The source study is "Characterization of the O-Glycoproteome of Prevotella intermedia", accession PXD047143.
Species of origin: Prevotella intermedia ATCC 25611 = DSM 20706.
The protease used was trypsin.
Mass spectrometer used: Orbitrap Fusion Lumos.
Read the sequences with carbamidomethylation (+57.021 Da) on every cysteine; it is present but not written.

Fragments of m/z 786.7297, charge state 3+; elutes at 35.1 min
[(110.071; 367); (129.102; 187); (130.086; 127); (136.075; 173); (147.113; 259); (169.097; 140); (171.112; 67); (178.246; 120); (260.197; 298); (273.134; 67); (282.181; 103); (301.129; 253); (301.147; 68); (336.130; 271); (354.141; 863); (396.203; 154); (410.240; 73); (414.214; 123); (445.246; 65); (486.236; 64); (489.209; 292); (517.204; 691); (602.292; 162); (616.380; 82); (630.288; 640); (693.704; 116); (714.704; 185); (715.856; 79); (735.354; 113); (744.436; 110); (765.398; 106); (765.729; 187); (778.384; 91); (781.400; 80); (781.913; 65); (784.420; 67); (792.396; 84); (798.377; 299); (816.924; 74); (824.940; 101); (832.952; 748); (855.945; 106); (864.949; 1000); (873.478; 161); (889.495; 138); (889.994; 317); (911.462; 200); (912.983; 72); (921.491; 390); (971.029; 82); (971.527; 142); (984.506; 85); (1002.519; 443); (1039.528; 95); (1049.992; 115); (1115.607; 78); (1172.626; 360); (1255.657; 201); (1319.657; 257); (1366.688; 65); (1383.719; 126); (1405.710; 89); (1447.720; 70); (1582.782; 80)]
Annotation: immonium H (110.071) | y1-18 (129.102) | y1-17 (130.086) | immonium Y (136.075) | y1 (147.113) | int(PA) (169.097) | int(GI) (171.112) | y2 (260.197) | int(HY-28) (273.134) | int(LPA) (282.181) | int(HY) (301.129) | b3-18 (336.130) | b3 (354.141) | int(PAIQ) (410.240) | int(HYL) (414.214) | int(YLPA) (445.246) | a4 (489.209) | b4 (517.204) | a5 (602.292) | y5 (616.380) | b5 (630.288) | y18^3 (714.704) | y12-17^2 (715.856) | y6 (744.436) | p-64^3 (765.398) | p-64^3 13C (765.729) | b7 (798.377) | y15-64^2 (832.952) | y15-18^2 (855.945) | y15^2 (864.949) | y7 (873.478) | y16-64^2 (889.495) | b8 (911.462) | y16-17^2 (912.983) | y16^2 (921.491) | y8-18 (984.506) | y8 (1002.519) | b9 (1039.528) | b18^2 (1049.992) | y9 (1115.607) | y10 (1172.626) | y11-64 (1255.657) | y11 (1319.657) | y12-64 (1383.719) | y12 (1447.720)
Best match: SEHYLPAIQM(ox)GIEEQRAEIK
Match probability: 0.99
Modifications: oxidation on M10 | Elemental formula: C102H164N28O34S | Monoisotopic mass: 2357.1685 Da | Precursor mass error: -0.5 ppm | Bond coverage: 15 of 19